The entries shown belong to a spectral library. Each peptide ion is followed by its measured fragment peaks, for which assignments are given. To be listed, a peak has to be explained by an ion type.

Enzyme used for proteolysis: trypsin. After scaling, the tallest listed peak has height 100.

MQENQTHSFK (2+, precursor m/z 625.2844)
  104.056,35 (M immonium)
  129.100,10 (y1-18)
  243.077,30 (b2-17)
  260.106,34 (b2)
  381.218,32 (y3)
  389.148,7 (b3)
  518.272,15 (y4)
  551.258,16 (y9-17(2+))
  616.771,10 (p-17(2+))
  619.314,27 (y5)
  843.417,10 (y7-18)
  861.426,45 (y7)
  869.362,7 (b7)
  972.469,25 (y8-18)
  973.446,10 (y8-17)
  990.454,95 (y8)
  1249.567,100 (p)
Estimated confidence: firm